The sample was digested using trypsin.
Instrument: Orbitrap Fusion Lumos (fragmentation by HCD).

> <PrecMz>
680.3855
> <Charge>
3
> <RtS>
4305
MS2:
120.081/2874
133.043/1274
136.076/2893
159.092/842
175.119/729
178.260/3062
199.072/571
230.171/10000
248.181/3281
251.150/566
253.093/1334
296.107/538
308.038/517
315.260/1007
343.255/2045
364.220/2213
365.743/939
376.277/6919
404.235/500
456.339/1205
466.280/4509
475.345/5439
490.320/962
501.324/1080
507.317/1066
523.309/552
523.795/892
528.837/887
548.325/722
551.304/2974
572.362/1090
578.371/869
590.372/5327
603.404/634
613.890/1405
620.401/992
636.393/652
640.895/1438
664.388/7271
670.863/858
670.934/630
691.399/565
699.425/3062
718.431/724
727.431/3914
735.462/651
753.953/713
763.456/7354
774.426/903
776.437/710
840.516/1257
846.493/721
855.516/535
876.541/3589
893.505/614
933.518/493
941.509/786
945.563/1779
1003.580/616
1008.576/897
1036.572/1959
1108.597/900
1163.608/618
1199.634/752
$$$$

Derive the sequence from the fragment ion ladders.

Precursor m/z 680.3855, charge 3+, neutral mass 2038.135 Da.

For the y series, read from the C-terminus and start from water plus a proton (19.018):
y1 376.277: +357.259 = K(+229.16)
y2 475.345: +99.068 = V
y3 590.372: +115.027 = D
y4 727.431: +137.059 = H
y5 840.516: +113.085 = L/I
y6 1003.580: +163.064 = Y
y7 1163.608: +160.028 = C(+57.02)
Whole peptide (MH+) minus the last y ion: 875.53 = a gap, not read here

Reading from the N-terminal end, the b series starts at a proton (1.007):
b2 404.235: +403.228 = maybe S + S, after taking off the terminal +229.16
b3 551.304: +147.069 = F
b4 664.388: +113.084 = L/I
b5 763.456: +99.068 = V
b6 876.541: +113.085 = L/I
b7 1036.572: +160.031 = C(+57.02)
b8 1199.634: +163.062 = Y

So far the sequence reads [gap 403.228]FLVLC(cam)YLHDVK(tmt), with masses in place of the unread parts. I and L are not distinguished.

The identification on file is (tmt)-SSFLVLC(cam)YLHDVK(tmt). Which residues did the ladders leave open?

(tmt)-SS weighs 403.227, for the gap of 403.228.
Peptide mass: 2038.133 Da (calculated).

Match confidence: very strong
Labelled peaks:
230.171 cleaved tag
763.456 b5
664.388 b4
376.277 y1
475.345 y2
590.372 y3
727.431 y4
876.541 b6
551.304 b3
136.076 immonium Y
120.081 immonium F
364.220 y4 2+
1036.572 b7
253.093 int(HD)
133.043 immonium C(cam)
840.516 y5
572.362 y3-H2O
1008.576 a7
1199.634 b8
636.393 a4
735.462 a5
1163.608 y7
1003.580 y6
251.150 int(LH)
523.309 a3
404.235 b2